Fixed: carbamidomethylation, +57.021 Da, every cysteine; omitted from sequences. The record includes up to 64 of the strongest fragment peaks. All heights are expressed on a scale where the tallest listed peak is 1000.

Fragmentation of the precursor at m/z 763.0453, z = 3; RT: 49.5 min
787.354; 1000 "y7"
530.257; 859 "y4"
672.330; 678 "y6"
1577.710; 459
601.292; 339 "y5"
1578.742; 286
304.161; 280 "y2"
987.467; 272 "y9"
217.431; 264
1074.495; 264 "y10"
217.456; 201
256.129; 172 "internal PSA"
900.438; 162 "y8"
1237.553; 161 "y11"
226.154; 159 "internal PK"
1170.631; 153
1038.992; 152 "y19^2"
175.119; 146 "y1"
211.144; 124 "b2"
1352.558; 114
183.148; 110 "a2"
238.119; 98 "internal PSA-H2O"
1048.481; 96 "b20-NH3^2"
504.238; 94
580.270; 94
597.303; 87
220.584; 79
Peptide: LPSAVNQPKDYSSIDAAPEER (99%)
PTMs: none
Monoisotopic mass: 2286.1128 Da
Mass error: +0.6 ppm
Explained intensity: 73%
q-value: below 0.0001
From protein: Elongation factor Tu (tuf, P72483)
Location: 40-60
Species: Streptococcus mutans
Measured neutral mass: 2286.114 Da

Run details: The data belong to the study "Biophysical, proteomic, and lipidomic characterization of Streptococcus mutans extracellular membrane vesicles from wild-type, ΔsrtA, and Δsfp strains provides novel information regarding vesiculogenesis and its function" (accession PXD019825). Sample from Streptococcus mutans serotype C. Sample details: material: cytoplasmic membrane; medium: Terleckyj defined medium; genotype: sfp deletion. Enzyme used for proteolysis: trypsin. The spectra were recorded on Q Exactive HF.